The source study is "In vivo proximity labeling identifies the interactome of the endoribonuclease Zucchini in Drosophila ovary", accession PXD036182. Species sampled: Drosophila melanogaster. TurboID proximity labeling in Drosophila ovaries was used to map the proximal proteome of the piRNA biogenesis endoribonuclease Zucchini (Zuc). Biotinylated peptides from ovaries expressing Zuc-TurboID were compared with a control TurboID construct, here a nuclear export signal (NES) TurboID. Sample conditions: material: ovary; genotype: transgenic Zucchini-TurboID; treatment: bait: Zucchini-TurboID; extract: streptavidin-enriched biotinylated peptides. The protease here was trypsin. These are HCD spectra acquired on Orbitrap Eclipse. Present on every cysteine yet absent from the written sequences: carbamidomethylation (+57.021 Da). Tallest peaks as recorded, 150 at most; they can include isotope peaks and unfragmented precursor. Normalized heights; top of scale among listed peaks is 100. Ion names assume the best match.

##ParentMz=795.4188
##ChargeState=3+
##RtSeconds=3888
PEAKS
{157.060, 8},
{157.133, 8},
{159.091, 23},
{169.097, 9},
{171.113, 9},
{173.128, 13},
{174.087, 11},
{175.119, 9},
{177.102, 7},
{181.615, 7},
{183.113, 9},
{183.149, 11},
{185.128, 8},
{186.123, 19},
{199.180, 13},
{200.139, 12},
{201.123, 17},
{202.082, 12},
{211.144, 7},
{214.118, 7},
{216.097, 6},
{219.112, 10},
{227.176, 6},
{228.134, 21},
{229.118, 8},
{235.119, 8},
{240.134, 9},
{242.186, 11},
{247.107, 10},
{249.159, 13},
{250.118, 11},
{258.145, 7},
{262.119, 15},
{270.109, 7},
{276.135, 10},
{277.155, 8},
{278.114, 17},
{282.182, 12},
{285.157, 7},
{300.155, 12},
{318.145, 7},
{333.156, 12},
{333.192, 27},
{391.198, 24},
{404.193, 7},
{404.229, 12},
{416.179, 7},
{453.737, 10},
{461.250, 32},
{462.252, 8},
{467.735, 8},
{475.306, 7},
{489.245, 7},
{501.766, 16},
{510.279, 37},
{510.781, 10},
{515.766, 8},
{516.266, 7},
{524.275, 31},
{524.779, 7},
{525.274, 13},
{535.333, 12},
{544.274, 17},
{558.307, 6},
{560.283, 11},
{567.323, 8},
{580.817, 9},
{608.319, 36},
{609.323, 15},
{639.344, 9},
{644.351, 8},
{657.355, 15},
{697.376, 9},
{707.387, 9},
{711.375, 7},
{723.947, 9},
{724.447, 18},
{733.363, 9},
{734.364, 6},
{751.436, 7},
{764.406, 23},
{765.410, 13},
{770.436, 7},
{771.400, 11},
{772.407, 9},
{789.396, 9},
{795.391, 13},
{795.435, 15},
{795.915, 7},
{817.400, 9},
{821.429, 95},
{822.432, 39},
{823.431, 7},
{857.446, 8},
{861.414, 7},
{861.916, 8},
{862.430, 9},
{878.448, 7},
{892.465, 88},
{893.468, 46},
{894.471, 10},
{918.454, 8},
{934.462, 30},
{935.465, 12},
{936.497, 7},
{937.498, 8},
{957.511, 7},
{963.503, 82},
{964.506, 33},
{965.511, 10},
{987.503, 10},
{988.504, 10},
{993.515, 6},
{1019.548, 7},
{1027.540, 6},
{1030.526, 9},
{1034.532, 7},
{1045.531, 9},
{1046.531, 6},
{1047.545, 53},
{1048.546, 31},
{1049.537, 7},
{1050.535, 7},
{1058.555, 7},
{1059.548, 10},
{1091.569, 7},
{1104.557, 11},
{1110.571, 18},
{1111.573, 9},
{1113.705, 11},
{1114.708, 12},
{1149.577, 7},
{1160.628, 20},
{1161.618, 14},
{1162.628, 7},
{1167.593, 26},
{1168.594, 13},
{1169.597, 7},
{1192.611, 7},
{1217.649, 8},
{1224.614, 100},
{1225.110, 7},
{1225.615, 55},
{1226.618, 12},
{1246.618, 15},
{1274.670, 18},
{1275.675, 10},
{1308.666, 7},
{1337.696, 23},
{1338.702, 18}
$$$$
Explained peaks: 333.19 y2, 404.23 y3, 461.25 y4, 608.32 y5, 707.39 y6, 764.41 y7, 821.43 y8, 892.47 y9, 963.50 y10, 1110.57 y11, 1167.59 y12, 1224.61 y13, 1337.70 y14, 186.12 b2, 416.18 b4, 544.27 b5, 657.36 b6, 771.40 b7, 934.46 b8, 467.74 b8²⁺, 1047.55 b9, 524.28 b9²⁺, 1160.63 b10, 580.82 b10²⁺, 1217.65 b11, 1274.67 b12, 711.38 b13²⁺, 169.10 b2-NH3, 639.34 b6-H2O, 1030.53 b9-NH3, 515.77 b9-NH3²⁺, 1019.55 a9, 171.11 internal IG, 199.18 internal LI-CO, 200.14 internal IN-CO, 214.12 internal GGV, 219.11 internal FA, 227.18 internal LI, 228.13 internal IN, 242.19 internal KI, 249.16 internal YL-CO, 250.12 internal NY-CO, 262.12 internal GGF, 276.14 internal GFA, 277.16 internal YL, 278.11 internal NY, 285.16 internal AGGV, 333.16 internal GGFA, 391.20 internal INY, 159.09 imm W, 462.25 y4 13C, 516.27 b9-NH3²⁺ 13C, 524.78 b9²⁺ 13C, 609.32 y5 13C, 765.41 y7 13C, 772.41 b7 13C, 822.43 y8 13C, 823.43 y8 13C2, 893.47 y9 13C, 894.47 y9 13C2, 935.47 b8 13C, 964.51 y10 13C, 965.51 y10 13C2, 1048.55 b9 13C, 1111.57 y11 13C, 1168.59 y12 13C, 1169.60 y12 13C2, 1225.62 y13 13C, 1226.62 y13 13C2, 1275.68 b12 13C, 1338.70 y14 13C
Potential peptides:
#1 GKDDKINYLIGGFAAGGVFGAWK | 99%
Mods: none
Theoretical neutral mass: 2383.2325 Da
Precursor error: +0.9 ppm
Share of listed intensity explained: 67%
Bond coverage: 19 of 22
Source protein: NADH dehydrogenase [ubiquinone] 1 alpha subcomplex subunit 11 (ND-B14.7, Q7JYH3)
Species: Drosophila melanogaster
Residues whose order the peaks leave open: G1-K2, W22-K23